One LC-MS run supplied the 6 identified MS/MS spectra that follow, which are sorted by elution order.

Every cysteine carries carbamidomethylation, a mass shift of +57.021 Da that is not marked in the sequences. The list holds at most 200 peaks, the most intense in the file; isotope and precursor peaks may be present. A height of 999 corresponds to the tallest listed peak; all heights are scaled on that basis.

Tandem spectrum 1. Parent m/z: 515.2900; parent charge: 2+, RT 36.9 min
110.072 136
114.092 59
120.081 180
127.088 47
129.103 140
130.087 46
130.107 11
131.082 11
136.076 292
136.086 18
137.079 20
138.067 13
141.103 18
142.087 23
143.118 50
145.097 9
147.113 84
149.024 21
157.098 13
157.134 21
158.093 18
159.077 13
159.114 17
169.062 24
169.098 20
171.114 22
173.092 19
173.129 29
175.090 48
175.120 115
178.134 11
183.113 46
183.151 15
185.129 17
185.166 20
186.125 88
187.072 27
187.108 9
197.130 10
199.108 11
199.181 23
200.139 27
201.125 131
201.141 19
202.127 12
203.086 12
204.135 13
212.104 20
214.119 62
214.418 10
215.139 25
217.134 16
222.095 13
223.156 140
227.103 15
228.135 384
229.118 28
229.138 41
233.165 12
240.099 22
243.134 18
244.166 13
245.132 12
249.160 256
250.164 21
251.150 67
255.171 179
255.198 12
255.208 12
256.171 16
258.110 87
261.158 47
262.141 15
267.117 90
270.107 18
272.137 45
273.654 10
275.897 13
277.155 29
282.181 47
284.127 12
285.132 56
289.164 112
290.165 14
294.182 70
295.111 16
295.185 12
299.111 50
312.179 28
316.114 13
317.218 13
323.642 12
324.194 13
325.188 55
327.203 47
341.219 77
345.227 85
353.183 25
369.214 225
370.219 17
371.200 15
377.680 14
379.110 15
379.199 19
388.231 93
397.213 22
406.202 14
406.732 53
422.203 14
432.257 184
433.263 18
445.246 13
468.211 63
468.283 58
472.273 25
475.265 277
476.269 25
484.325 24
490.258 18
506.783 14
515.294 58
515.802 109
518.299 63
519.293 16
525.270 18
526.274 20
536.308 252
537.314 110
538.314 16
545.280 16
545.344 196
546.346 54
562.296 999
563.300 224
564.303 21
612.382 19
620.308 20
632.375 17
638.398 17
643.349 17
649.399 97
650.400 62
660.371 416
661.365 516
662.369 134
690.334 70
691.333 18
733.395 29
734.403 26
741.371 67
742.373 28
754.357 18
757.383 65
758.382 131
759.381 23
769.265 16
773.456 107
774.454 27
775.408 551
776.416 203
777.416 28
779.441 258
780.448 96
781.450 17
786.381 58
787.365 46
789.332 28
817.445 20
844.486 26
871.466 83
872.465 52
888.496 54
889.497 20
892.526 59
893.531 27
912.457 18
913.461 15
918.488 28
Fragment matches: 562.296: y6, 775.408: y8, 661.365: y7, 475.265: y5, 369.214: b3, 563.300: y6 isotope, 776.416: y8 isotope, 255.171: b2, 662.369: y7 isotope, 758.382: y8-NH3, 175.120: y1, 289.164: y3, 388.231: y4, 871.466: y9-NH3, 341.219: a3, 214.119: int VGG, 114.092: a1, 468.283: b4, 515.294: p^2, 888.496: y9, 872.465: y9-NH3 isotope, 327.203: int INV, 272.137: y3-NH3, 777.416: y8 2nd isotope, 476.269: y5 isotope, 142.087: b1, 759.381: y8-NH3 isotope, 564.303: y6 2nd isotope, 889.497: y9 isotope, 379.199: y8-H2O^2, 158.093: y1-NH3, 643.349: y7-H2O, 370.219: y4-H2O, 290.165: y3 isotope
Peptide candidates:
* (ac)-VINVSSVGGR [99%]
Modifications: acetylation on the N-terminus; Formula: C43H76N14O15; Calculated mass: 1028.5615 Da; Order not fixed by the main ion series: none

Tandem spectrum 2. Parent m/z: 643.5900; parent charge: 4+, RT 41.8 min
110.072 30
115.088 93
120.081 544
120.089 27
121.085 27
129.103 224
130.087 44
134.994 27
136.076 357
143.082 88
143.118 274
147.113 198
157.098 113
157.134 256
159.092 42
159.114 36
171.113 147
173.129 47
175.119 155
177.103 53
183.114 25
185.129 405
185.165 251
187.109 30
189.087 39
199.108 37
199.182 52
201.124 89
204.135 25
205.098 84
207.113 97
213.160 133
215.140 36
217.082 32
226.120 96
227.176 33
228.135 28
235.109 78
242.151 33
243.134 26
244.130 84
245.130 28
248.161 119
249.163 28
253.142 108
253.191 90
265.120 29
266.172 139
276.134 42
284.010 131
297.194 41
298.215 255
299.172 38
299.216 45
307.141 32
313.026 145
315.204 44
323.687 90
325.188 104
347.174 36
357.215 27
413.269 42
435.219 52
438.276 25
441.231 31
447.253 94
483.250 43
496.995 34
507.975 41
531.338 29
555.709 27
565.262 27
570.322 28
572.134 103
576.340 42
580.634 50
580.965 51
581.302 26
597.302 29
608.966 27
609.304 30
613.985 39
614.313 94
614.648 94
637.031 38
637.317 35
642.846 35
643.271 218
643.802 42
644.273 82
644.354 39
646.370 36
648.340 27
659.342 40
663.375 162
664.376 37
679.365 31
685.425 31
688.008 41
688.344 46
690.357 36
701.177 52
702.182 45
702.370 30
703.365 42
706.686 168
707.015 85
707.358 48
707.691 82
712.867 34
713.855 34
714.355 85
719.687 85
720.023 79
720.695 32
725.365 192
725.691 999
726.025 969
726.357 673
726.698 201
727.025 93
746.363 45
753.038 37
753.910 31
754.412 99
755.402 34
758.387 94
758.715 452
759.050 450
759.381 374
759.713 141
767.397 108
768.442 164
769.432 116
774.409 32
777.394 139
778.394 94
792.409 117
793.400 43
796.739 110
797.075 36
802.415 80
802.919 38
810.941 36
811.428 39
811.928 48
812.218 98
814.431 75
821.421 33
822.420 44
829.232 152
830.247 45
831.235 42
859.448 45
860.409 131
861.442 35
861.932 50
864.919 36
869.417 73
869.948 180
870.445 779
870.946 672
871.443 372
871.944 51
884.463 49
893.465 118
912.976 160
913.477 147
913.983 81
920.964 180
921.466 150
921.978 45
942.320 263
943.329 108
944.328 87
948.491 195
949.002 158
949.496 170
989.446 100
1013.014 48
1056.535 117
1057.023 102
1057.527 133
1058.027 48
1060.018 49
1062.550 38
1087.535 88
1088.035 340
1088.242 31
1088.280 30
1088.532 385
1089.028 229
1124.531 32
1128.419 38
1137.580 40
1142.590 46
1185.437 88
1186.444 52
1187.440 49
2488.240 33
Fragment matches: 725.691: y20^3, 726.025: y20^3 isotope, 870.445: y15^2, 726.357: y20^3 2nd isotope, 870.946: y15^2 isotope, 120.081: immonium F, 758.715: y21^3, 759.050: y21^3 isotope, 185.129: b2, 1088.532: y20^2 isotope, 759.381: y21^3 2nd isotope, 871.443: y15^2 2nd isotope, 136.076: immonium Y, 1088.035: y20^2, 143.118: int AV-CO, 157.134: a2, 298.215: b3, 185.165: int IV-CO, 1089.028: y20^2 2nd isotope, 129.103: int VG-CO, 726.698: y20^3 3rd isotope, 920.964: y16^2, 706.686: y19^3, 175.119: y1, 921.466: y16^2 isotope, 171.113: int AV, 759.713: y21^3 3rd isotope, 266.172: y4^2, 213.160: int IV, 157.098: int VG, 207.113: int YA-CO, 614.313: y16^3, 614.648: y16^3 isotope, 323.687: y5^2, 201.124: int SL, 707.015: y19^3 isotope, 714.355: y12^2, 205.098: int GF, 235.109: int YA, 177.103: int GF-CO, 871.944: y15^2 3rd isotope, 580.965: y15^3 isotope, 580.634: y15^3, 861.932: y15-NH3^2, 173.129: int SL-CO, 299.216: b3 isotope, 483.250: y8^2, 1137.580: y21^2, 199.108: int TP, 646.370: y5, 861.442: y15-H2O^2, 597.302: y10^2, 531.338: y4, 265.120: int YT, 121.085: immonium F isotope, 581.302: y15^3 2nd isotope, 183.114: int SL-H2O
Peptide candidates:
* LAIVGGGYTPSKYAVEGFN(deam)DSLRR [90%]
Modifications: deamidation on N19; Formula: C115H179N31O36; Calculated mass: 2570.3129 Da; Order not fixed by the main ion series: L1-A2, G6-Y8, P10-K12, Y13-A14, V15-E16, G17-N19, S21-R23

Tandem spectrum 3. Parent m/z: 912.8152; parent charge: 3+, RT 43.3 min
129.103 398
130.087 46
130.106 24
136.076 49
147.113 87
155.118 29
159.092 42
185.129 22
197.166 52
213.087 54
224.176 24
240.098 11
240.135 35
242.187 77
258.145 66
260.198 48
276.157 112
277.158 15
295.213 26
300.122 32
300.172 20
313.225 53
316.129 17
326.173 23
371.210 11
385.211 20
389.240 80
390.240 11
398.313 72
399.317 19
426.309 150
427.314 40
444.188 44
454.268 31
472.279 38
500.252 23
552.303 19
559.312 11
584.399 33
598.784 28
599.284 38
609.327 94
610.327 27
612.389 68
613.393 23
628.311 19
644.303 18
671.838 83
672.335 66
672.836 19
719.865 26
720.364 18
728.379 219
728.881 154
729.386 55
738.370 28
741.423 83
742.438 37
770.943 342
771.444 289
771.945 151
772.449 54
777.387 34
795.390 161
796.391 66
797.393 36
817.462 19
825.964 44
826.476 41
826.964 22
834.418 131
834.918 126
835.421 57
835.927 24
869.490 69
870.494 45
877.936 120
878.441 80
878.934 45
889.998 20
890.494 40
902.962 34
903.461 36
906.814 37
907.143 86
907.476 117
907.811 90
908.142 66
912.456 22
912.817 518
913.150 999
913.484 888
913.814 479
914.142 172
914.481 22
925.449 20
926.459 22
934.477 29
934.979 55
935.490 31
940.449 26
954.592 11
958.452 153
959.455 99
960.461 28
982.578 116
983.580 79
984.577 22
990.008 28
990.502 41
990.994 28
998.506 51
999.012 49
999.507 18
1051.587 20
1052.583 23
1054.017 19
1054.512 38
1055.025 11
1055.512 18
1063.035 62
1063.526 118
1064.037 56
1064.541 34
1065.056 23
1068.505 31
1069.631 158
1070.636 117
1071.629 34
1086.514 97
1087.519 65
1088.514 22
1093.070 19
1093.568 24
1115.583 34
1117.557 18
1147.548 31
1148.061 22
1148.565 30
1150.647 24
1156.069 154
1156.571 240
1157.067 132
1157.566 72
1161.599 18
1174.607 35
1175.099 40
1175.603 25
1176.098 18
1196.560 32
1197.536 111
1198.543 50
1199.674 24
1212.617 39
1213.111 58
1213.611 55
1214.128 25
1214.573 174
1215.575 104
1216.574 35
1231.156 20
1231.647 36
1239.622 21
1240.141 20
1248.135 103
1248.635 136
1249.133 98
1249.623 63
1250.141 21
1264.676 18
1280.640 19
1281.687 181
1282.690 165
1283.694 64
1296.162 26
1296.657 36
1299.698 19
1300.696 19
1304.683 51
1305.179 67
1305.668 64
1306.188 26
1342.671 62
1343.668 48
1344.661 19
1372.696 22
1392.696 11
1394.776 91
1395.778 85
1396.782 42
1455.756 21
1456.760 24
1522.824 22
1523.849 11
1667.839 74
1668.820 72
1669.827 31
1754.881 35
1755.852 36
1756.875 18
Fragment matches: 913.150: p^3 isotope, 913.484: p^3 2nd isotope, 912.817: p^3, 913.814: p^3 3rd isotope, 129.103: y1-H2O, 1156.571: y19^2 isotope, 728.379: y12^2, 1281.687: b11, 1214.573: y10, 1282.690: b11 isotope, 795.390: y7, 728.881: y12^2 isotope, 1156.069: y19^2, 958.452: y8, 426.309: b4, 1248.635: y21^2 isotope, 1157.067: y19^2 2nd isotope, 834.418: y14^2, 834.918: y14^2 isotope, 877.936: y15^2, 907.476: p-NH3^3 isotope, 982.578: b8, 276.157: y2, 1197.536: y10-NH3, 1215.575: y10 isotope, 1248.135: y21^2, 959.455: y8 isotope, 1249.133: y21^2 2nd isotope, 1086.514: y9, 609.327: y5, 1394.776: b12, 907.811: p-NH3^3 2nd isotope, 147.113: y1, 907.143: p-NH3^3, 1395.778: b12 isotope, 671.838: y11^2, 741.423: b6, 389.240: y3, 878.441: y15^2 isotope, 983.580: b8 isotope, 242.187: b2, 1667.839: y14, 1157.566: y19^2 3rd isotope, 398.313: a4, 869.490: b7, 612.389: b5, 1305.179: y22^2 isotope, 796.391: y7 isotope, 908.142: p-NH3^3 3rd isotope, 258.145: y2-H2O, 672.335: y11^2 isotope, 1087.519: y9 isotope, 1283.694: b11 2nd isotope, 1063.035: y18^2, 1342.671: y11, 1213.111: y20^2 isotope, 835.421: y14^2 2nd isotope, 729.386: y12^2 2nd isotope, 934.979: y16^2 isotope, 1213.611: y20^2 2nd isotope, 213.087: int PD, 313.225: b3, 1304.683: y22^2, 998.506: y17^2, 1198.543: y10-NH3 isotope, 999.012: y17^2 isotope, 136.076: immonium Y, 1343.668: y11 isotope, 130.087: y1-NH3, 870.494: b7 isotope, 444.188: int WEQ, 825.964: b14^2, 1396.782: b12 2nd isotope, 159.092: immonium W, 427.314: b4 isotope, 1175.099: b20^2 isotope, 890.494: b15^2 isotope, 1212.617: y20^2, 1054.512: y18-NH3^2, 599.284: y10-NH3^2, 906.814: p-H2O^3, 1231.647: b21^2 isotope, 1296.657: y22-NH3^2 isotope, 797.393: y7 2nd isotope, 1754.881: y15, 1174.607: b20^2, 1216.574: y10 2nd isotope, 777.387: y7-H2O, 300.122: int SPD, 1196.560: y10-H2O, 454.268: int PDIK, 1068.505: y9-H2O, 1147.548: y19-NH3^2, 934.477: y16^2, 598.784: y10-H2O^2, 738.370: y6, 960.461: y8 2nd isotope, 610.327: y5 isotope, 1296.162: y22-NH3^2, 940.449: y8-H2O, 295.213: b3-H2O, 719.865: y12-NH3^2, 1175.603: b20^2 2nd isotope, 130.106: y1-H2O isotope, 224.176: b2-H2O, 1093.568: b19^2 isotope, 835.927: y14^2 3rd isotope, 1456.760: y12 isotope, 500.252: int AIWE, 326.173: int PDI, 613.393: b5 isotope, 1052.583: b9-NH3, 984.577: b8 2nd isotope, 185.129: int LA, 1088.514: y9 2nd isotope, 1455.756: y12, 1239.622: y21-NH3^2, 300.172: int IW, 889.998: b15^2, 1231.156: b21^2, 1051.587: b9-H2O, 1093.070: b19^2, 1054.017: y18-H2O^2, 1344.661: y11 2nd isotope, 552.303: y4, 672.836: y11^2 2nd isotope, 817.462: b14-NH3^2, 399.317: a4 isotope, 720.364: y12-NH3^2 isotope, 999.507: y17^2 2nd isotope, 1264.676: b11-NH3, 1176.098: b20^2 3rd isotope, 316.129: int WE, 277.158: int YI, 390.240: y3 isotope, 371.210: int AIW
Peptide candidates:
* KLAIWEQLSPDIKQQYGEGYIEK [99%]
Modifications: none; Formula: C126H194N30O38; Calculated mass: 2735.4170 Da; Order not fixed by the main ion series: P10-D11

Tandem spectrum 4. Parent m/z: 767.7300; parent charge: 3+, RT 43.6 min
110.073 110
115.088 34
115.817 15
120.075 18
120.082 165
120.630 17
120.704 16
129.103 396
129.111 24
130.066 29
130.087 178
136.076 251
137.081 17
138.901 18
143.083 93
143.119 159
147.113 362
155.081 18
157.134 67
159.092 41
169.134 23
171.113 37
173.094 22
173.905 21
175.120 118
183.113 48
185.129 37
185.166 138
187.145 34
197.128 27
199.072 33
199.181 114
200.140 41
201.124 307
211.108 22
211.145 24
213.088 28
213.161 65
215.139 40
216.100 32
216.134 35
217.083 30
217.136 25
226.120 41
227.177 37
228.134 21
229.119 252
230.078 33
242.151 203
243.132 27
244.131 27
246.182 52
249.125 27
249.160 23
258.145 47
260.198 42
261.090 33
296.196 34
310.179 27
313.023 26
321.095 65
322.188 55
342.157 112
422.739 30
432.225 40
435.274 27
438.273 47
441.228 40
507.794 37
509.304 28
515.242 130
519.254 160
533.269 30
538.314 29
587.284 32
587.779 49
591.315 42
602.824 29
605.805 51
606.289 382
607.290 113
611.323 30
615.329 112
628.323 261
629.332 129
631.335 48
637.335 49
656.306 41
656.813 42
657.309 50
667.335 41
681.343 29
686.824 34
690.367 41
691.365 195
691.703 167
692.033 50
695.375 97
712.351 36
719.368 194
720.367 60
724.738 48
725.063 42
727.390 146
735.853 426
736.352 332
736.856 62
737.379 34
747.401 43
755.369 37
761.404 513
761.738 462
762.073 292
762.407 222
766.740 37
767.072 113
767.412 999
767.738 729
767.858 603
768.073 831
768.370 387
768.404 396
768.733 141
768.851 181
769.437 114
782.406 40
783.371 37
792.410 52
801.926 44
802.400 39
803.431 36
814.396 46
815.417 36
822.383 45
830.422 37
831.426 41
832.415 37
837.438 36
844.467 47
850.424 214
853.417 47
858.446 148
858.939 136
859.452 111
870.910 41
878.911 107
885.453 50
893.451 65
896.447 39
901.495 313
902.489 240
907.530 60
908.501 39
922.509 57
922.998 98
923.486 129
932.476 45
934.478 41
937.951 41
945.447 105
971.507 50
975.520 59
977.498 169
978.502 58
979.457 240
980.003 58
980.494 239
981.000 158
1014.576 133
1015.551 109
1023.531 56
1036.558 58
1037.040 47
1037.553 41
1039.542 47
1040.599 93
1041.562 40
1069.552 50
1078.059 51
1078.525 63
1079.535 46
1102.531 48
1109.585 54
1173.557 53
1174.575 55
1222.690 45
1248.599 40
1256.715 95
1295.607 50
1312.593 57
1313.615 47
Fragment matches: 761.404: p-H2O^3, 761.738: p-H2O^3 isotope, 129.103: y1-H2O, 147.113: y1, 901.495: y8, 201.124: a2, 762.073: p-H2O^3 2nd isotope, 229.119: b2, 762.407: p-H2O^3 3rd isotope, 691.365: b12-H2O^2, 130.087: y1-NH3, 977.498: b17^2, 120.082: immonium F, 858.446: y15^2, 1014.576: y9, 945.447: b8, 1256.715: y11, 1036.558: y18^2, 980.003: y17^2, 922.509: y16^2, 1173.557: b10, 792.410: y14-H2O^2, 971.507: y17-NH3^2, 844.467: y7, 258.145: y2-H2O, 814.396: b7, 747.401: y6, 591.315: y5, 507.794: y9^2, 587.284: b10^2, 422.739: y7^2, 130.066: y2-NH3^2, 211.108: b2-H2O
Peptide candidates:
* EVLDKNDMVELLGPRPFAEK selected as M+1 [85%]
Modifications: none; Formula: C102H166N26O32S; Calculated mass: 2299.1882 Da; Order not fixed by the main ion series: E1-V2, N6-D7, P16-F17, A18-E19

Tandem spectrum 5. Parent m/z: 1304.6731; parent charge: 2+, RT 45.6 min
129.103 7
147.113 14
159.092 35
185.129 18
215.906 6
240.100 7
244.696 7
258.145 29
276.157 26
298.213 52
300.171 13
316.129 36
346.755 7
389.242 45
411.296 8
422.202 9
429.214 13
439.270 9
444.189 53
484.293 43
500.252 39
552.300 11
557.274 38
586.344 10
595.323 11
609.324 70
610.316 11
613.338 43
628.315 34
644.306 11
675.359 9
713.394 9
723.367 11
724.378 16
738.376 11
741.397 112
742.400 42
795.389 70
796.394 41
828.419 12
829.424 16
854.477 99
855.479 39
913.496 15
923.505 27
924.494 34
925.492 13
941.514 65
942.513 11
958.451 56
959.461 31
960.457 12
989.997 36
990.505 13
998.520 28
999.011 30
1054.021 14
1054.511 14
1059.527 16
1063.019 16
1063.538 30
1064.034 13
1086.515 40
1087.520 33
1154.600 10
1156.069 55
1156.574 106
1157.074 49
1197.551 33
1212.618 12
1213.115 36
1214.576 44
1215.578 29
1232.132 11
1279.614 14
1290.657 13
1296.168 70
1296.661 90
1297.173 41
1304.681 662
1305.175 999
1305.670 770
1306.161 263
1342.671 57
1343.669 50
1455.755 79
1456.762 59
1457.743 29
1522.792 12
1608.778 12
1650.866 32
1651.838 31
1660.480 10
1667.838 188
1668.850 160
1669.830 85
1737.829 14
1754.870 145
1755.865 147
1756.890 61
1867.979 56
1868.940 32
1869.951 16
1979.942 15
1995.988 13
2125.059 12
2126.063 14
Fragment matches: 1305.175: p^2 isotope, 1305.670: p^2 2nd isotope, 1304.681: p^2, 1306.161: p^2 3rd isotope, 1667.838: y14, 1668.850: y14 isotope, 1755.865: y15 isotope, 1754.870: y15, 741.397: b6, 1156.574: y19^2 isotope, 854.477: b7, 1296.661: p-NH3^2 isotope, 1455.755: y12, 795.389: y7, 609.324: y5, 1296.168: p-NH3^2, 941.514: b8, 1456.762: y12 isotope, 1342.671: y11, 958.451: y8, 1156.069: y19^2, 444.189: int WEQ, 298.213: b3, 1343.669: y11 isotope, 1157.074: y19^2 2nd isotope, 389.242: y3, 1214.576: y10, 613.338: b5, 484.293: b4, 742.400: b6 isotope, 1297.173: p-NH3^2 2nd isotope, 796.394: y7 isotope, 1086.515: y9, 855.479: b7 isotope, 500.252: int AIWE, 557.274: int IWEQ, 316.129: int WE, 989.997: y17-NH3^2, 159.092: immonium W, 924.494: b8-NH3, 1087.520: y9 isotope, 1197.551: y10-NH3, 959.461: y8 isotope, 1215.578: y10 isotope, 258.145: y2-H2O, 998.520: y17^2, 923.505: b8-H2O, 276.157: y2, 185.129: b2, 1063.019: y18^2, 724.378: b6-NH3, 2126.063: y18 isotope, 1054.021: y18-H2O^2, 147.113: y1, 1737.829: y15-NH3, 925.492: b8-NH3 isotope, 429.214: int IWE, 1995.988: y17, 300.171: int IW, 990.505: y17-NH3^2 isotope, 2125.059: y18, 960.457: y8 2nd isotope, 1212.618: y20^2, 595.323: b5-H2O, 738.376: y6, 552.300: y4, 942.513: b8 isotope, 129.103: y1-H2O
Peptide candidates:
* LAIWEQLSPDIKQQYGEGYIEK [99%]
Modifications: none; Formula: C120H182N28O37; Calculated mass: 2607.3221 Da; Order not fixed by the main ion series: L1-A2, P9-D10

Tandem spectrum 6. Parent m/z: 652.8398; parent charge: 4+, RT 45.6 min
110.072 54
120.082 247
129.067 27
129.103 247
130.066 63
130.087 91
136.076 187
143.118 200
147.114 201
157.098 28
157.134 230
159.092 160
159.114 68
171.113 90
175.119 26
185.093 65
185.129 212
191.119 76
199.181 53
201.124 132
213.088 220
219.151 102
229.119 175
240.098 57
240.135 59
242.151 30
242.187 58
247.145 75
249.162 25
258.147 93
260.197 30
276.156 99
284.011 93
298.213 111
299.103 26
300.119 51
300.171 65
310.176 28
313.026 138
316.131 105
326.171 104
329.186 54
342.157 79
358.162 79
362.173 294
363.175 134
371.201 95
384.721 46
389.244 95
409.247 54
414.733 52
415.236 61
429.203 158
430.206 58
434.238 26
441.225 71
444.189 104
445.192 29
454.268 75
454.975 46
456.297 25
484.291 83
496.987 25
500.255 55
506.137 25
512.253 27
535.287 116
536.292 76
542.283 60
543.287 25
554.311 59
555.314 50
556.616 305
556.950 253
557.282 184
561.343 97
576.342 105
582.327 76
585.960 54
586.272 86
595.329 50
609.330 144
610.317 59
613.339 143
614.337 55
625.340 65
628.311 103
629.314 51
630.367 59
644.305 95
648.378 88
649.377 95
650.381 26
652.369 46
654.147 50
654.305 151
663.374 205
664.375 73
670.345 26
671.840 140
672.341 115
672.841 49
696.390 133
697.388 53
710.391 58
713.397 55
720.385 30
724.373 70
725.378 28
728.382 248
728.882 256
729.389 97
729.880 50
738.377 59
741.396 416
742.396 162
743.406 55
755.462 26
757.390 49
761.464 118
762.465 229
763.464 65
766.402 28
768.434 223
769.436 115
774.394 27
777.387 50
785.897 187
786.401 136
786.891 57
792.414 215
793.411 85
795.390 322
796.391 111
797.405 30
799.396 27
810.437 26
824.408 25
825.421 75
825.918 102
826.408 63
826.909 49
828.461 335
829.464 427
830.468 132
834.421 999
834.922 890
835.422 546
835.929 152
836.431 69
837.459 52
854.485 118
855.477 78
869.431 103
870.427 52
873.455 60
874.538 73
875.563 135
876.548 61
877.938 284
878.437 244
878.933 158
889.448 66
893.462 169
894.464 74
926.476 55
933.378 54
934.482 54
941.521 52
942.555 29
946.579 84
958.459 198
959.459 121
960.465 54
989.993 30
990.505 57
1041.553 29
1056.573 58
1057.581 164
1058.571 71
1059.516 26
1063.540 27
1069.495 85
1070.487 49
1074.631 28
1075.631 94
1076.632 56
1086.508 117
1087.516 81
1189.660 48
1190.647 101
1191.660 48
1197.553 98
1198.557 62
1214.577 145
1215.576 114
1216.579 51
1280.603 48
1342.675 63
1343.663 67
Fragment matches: 834.421: y14^2, 834.922: y14^2 isotope, 835.422: y14^2 2nd isotope, 741.396: b6, 795.390: y7, 556.616: y14^3, 877.938: y15^2, 728.882: y12^2 isotope, 556.950: y14^3 isotope, 728.382: y12^2, 129.103: y1-H2O, 878.437: y15^2 isotope, 157.134: a2, 213.088: int PD, 185.129: b2, 147.114: y1, 958.459: y8, 785.897: y13^2, 136.076: immonium Y, 557.282: y14^3 2nd isotope, 229.119: int DI, 742.396: b6 isotope, 159.092: immonium W, 878.933: y15^2 2nd isotope, 835.929: y14^2 3rd isotope, 1214.577: y10, 609.330: y5, 613.339: b5, 671.840: y11^2, 786.401: y13^2 isotope, 201.124: int LS, 959.459: y8 isotope, 854.485: b7, 1086.508: y9, 535.287: y4-NH3, 672.341: y11^2 isotope, 1215.576: y10 isotope, 796.391: y7 isotope, 298.213: b3, 316.131: int WE, 326.171: int PDI, 444.189: int WEQ, 869.431: y15-NH3^2, 825.918: y14-NH3^2, 276.156: y2, 1197.553: y10-NH3, 729.389: y12^2 2nd isotope, 389.244: y3, 258.147: y2-H2O, 130.087: y1-NH3, 1069.495: y9-NH3, 484.291: b4, 1087.516: y9 isotope, 536.292: y4-NH3 isotope, 582.327: int PDIKQ, 454.268: int PDIK, 825.421: y14-H2O^2, 724.373: b6-NH3, 300.171: int IW, 185.093: int SP, 1342.675: y11, 130.066: y2-NH3^2, 1198.557: y10-NH3 isotope, 738.377: y6, 242.187: int IK, 710.391: int PDIKQQ, 500.255: int AIWE, 743.406: b6 2nd isotope, 614.337: b5 isotope, 713.397: a6, 934.482: y16^2, 960.465: y8 2nd isotope, 329.186: int QLS, 941.521: b8, 837.459: b7-NH3, 1216.579: y10 2nd isotope, 300.119: int SPD, 595.329: b5-H2O, 777.387: y7-H2O, 672.841: y11^2 2nd isotope, 989.993: y17-NH3^2, 242.151: int QL, 445.192: int WEQ isotope, 157.098: int SP-CO, 725.378: b6-NH3 isotope, 456.297: a4
Peptide candidates:
* LAIWEQLSPDIKQQYGEGYIEK [99%]
Modifications: none; Formula: C120H182N28O37; Calculated mass: 2607.3221 Da; Order not fixed by the main ion series: L1-A2, G18-Y19

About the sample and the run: Taxon: Homo sapiens. Digestion enzyme: trypsin. Fragmentation method: HCD.